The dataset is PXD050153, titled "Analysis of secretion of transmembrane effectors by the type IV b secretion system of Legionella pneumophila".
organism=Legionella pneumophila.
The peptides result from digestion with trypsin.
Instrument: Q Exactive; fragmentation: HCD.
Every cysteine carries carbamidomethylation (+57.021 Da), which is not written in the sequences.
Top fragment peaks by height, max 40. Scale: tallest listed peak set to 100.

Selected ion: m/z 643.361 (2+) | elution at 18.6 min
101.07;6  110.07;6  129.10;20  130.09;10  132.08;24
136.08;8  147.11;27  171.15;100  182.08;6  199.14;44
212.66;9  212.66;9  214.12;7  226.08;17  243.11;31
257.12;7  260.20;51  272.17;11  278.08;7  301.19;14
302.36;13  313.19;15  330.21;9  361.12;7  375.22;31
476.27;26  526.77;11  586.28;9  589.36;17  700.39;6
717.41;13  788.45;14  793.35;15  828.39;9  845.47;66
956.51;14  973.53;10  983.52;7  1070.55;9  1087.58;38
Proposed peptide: VVNQGAQLTDLK
Chance of being right: 0.99
Mods: none | Neutral mass: 1284.707 Da | Residues whose order the peaks leave open: none
Peak annotations: [(101.07, "Q immonium"), (129.10, "y1-18"), (130.09, "y1-17"), (147.11, "y1"), (171.15, "a2"), (199.14, "b2"), (214.12, "internal-VN"), (243.11, "internal-NQ"), (257.12, "internal-QGA"), (260.20, "y2"), (313.19, "b3"), (375.22, "y3"), (476.27, "y4"), (589.36, "y5"), (700.39, "y6-17"), (717.41, "y6"), (788.45, "y7"), (845.47, "y8"), (956.51, "y9-17"), (973.53, "y9"), (1070.55, "y10-17"), (1087.58, "y10")]